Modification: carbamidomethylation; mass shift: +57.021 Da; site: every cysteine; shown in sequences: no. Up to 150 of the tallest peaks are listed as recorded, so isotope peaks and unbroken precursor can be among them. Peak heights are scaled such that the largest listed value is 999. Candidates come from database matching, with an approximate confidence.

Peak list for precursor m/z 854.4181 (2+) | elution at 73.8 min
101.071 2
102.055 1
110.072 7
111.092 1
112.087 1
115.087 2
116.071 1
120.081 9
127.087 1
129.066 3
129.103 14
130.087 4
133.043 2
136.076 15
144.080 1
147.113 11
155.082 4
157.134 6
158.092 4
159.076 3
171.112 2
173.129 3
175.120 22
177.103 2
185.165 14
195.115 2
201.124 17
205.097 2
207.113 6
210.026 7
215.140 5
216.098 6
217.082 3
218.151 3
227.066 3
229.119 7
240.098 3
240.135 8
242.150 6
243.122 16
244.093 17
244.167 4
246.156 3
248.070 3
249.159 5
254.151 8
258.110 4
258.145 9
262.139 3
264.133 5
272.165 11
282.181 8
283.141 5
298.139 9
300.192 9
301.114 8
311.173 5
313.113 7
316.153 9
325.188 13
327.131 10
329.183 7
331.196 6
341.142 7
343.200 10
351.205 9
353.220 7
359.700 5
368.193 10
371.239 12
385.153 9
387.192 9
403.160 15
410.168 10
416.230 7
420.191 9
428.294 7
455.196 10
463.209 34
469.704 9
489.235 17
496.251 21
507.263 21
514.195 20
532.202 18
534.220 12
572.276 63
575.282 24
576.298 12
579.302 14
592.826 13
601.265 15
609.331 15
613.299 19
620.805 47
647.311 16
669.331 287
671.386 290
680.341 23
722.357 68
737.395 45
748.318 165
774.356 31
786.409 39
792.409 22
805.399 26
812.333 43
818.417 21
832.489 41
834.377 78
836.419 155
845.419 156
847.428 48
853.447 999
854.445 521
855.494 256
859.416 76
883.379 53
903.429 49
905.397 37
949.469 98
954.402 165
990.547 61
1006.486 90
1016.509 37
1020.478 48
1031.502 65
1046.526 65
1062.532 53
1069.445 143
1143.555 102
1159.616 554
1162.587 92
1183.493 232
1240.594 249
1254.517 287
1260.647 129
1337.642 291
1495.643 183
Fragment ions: 175.120 -> y1; 671.386 -> y6; 786.409 -> y7; 949.469 -> y8; 1159.616 -> y10; 1260.647 -> y11; 244.093 -> b2; 301.114 -> b3; 158.092 -> y1-17; 227.066 -> b2-17; 532.202 -> b5-17; 905.397 -> b8-17; 101.071 -> a1; 216.098 -> a2; 845.419 -> prec-18^2; 489.235 -> internal PLYD; 112.087 -> immonium R-17; 120.081 -> immonium F; 136.076 -> immonium Y
Likeliest peptide: QDGFTPLYDPSPSKR
ID confidence: 90%
Mods: none
Molecular formula: C76H114N20O25
Calculated mass: 1706.8264 Da
Matched intensity: 19%
Bond coverage: 8 of 14
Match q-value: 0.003
Likely co-fragmented peptide: AISALANDAAYADAGCR, 2+, precursor 855.40. Ions: 343.200 -> b4; 463.209 -> y4; 812.333 -> y7; 1254.517 -> y12

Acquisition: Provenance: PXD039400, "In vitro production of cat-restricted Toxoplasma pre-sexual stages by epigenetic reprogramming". Species in the dataset: Homo sapiens and Toxoplasma gondii RH. Conditions of this sample: strain: RH AP2XII-1 mAID / AP2XI-2 mAID; material: infected human foreskin fibroblast cells; genotype: AP2XII-1 and AP2XI-2 conditional double knockdown (auxin-inducible degron); treatment: indole-3-acetic acid (AP2 depletion); time: 48 h; medium: DMEM with 10% fetal bovine serum. The protein sample was treated with trypsin for digestion. Measurements were performed with Q Exactive HF as the instrument.